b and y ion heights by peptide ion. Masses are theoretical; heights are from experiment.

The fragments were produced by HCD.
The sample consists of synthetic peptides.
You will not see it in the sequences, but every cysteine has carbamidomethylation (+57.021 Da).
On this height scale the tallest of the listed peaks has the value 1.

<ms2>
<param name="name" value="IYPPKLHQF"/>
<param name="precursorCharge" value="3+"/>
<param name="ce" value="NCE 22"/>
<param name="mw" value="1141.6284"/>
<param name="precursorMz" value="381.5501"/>
<masses>166.086 277.155 294.145 385.221 431.204 433.748 515.279 769.436</masses>
<heights>0.11 0.07 0.03 0.06 0.01 1.00 0.19 0.14</heights>
<annotation>"y1" "b2" "y2" "y6^2" "y3" "y7^2" "y8^2" "y6"</annotation>
</ms2>

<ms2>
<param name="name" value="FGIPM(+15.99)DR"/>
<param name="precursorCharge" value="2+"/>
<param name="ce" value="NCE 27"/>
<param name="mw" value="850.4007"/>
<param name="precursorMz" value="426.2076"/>
<masses>175.119 205.097 267.621 318.181 324.163 437.181 534.234 647.318 704.340</masses>
<heights>0.04 0.17 0.28 0.03 0.04 0.02 1.00 0.04 0.13</heights>
<annotation>"y1" "b2" "y4^2" "b3" "y5^2" "y3" "y4" "y5" "y6"</annotation>
</ms2>

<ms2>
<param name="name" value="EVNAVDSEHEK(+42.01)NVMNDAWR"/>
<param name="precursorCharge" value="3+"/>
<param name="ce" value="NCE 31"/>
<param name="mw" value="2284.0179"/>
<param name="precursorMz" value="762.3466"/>
<masses>175.119 229.118 343.161 361.198 414.198 432.235 547.262 661.305 721.336 792.346 829.373 886.886 891.414 927.402 936.421 971.939 981.427 1005.457 1028.961 1175.563 1304.605 1441.664</masses>
<heights>0.15 0.17 0.20 0.04 0.16 0.37 0.12 0.33 0.53 0.55 0.37 1.00 0.17 0.04 0.77 0.54 0.11 0.36 0.77 0.36 0.39 0.12</heights>
<annotation>"y1" "b2" "b3" "y2" "b4" "y3" "y4" "y5" "y11^2" "y6" "y13^2" "y14^2" "y7" "b16^2" "y15^2" "y16^2" "b9" "y8" "y17^2" "y9" "y10" "y11"</annotation>
</ms2>

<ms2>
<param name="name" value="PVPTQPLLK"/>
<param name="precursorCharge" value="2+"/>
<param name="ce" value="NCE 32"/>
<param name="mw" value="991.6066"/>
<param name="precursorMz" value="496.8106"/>
<masses>147.113 197.128 260.197 398.750 470.334 598.392 699.440 796.493 895.561</masses>
<heights>0.04 0.29 0.04 0.47 0.39 0.05 0.14 1.00 0.02</heights>
<annotation>"y1" "b2" "y2" "y7^2" "y4" "y5" "y6" "y7" "y8"</annotation>
</ms2>